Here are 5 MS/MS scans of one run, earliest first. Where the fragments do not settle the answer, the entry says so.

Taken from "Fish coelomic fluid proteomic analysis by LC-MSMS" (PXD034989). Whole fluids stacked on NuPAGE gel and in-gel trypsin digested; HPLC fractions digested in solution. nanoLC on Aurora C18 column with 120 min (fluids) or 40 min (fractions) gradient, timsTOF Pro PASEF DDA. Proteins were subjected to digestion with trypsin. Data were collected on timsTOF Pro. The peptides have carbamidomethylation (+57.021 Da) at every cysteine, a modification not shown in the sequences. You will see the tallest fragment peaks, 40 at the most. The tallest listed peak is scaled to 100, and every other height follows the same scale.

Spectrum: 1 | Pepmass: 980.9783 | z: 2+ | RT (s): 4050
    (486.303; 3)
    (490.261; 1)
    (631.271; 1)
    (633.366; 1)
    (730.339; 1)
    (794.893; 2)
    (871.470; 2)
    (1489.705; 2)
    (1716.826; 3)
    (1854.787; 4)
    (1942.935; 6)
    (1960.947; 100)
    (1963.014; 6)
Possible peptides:
* MLEVQESSWHTFPITR, probability 90%
Matched peaks: y4 (486.303); y5 (633.366); b6 (730.339); y7 (871.470); y14 (1716.826); prec (1960.947)

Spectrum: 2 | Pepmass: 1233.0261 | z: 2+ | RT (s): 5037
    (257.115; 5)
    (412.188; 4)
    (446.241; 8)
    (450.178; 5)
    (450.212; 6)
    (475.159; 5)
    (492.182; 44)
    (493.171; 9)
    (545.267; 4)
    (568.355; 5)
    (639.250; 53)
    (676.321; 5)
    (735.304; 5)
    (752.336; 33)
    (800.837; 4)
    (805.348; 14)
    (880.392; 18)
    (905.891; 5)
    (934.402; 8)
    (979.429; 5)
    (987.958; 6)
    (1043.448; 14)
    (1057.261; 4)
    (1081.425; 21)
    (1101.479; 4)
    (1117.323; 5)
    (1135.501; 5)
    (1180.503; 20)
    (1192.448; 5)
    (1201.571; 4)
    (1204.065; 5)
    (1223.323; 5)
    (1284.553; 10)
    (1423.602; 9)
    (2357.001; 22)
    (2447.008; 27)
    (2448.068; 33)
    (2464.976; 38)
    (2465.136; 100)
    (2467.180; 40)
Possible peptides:
* ITCLGMEEM[Oxidation]VNQYQLFGCQQ, probability 99%
Matched peaks: y4-NH3 (475.159); y4 (492.182); b5 (545.267); y5 (639.250); b6 (676.321); y6-NH3 (735.304); y6 (752.336); b7 (805.348); y7 (880.392); b8 (934.402); y8 (1043.448); b9 (1081.425); b10 (1180.503)

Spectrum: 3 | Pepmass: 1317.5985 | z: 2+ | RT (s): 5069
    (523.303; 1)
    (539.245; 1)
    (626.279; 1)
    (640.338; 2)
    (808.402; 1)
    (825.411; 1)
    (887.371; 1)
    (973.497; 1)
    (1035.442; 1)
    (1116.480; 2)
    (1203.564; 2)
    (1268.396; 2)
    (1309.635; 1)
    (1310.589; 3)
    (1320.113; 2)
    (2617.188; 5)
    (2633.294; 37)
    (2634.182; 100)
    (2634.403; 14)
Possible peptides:
* QDAQLSEDFVQGTQDFSDTSFIR, probability 60%
Matched peaks: b5-NH3 (539.245); b6-NH3 (626.279); y7 (825.411); b8 (887.371); b10-NH3 (1116.480); prec (2634.182)

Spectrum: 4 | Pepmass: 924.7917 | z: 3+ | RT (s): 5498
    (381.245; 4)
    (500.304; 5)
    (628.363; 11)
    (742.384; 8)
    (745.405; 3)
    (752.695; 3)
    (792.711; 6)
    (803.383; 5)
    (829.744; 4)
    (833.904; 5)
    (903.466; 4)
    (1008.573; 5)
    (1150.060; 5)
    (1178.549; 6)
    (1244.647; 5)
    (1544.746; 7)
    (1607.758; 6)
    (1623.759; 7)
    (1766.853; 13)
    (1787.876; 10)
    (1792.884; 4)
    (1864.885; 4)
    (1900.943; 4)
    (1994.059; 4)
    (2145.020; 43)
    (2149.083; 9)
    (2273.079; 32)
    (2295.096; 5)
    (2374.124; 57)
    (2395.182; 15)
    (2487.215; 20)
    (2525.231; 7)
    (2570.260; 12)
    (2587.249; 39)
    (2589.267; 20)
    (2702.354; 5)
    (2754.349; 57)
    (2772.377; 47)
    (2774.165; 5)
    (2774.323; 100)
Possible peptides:
* ALTLTQDEITAALSHTDLEQM[Oxidation]WLR, probability 90%
Matched peaks: b4-H2O (381.245); b5 (500.304); b6 (628.363); y21+++ (829.744); prec-CH4SO+++ (903.466); b21++ (1150.060); y20-H2O++ (1178.549); y12 (1544.746); y15 (1787.876); y16 (1900.943); y18 (2145.020); y19 (2273.079); y20 (2374.124); y21 (2487.215); y22-H2O (2570.260); prec (2772.377)

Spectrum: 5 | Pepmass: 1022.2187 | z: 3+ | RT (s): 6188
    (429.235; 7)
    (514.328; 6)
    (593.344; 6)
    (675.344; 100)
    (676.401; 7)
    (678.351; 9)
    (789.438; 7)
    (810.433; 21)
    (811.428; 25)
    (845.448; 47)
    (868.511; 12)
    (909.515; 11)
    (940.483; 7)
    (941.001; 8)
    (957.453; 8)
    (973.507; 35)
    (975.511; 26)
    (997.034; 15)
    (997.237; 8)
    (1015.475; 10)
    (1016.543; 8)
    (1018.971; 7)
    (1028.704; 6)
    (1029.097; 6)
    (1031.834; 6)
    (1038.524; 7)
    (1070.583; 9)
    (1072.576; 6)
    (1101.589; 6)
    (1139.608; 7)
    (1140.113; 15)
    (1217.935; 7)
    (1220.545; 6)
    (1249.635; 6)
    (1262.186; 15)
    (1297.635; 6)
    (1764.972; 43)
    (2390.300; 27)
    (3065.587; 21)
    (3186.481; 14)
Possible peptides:
* SVLENPAVVESQVVSIIDLVQGIPCAVTK, probability 90%
Matched peaks: b4 (429.235); y11++ (593.344); y6 (675.344); b8 (810.433); y8 (845.448); b9 (909.515); y9 (973.507); prec-NH3+++ (1016.543); y10 (1072.576); b17 (1764.972); b23 (2390.300)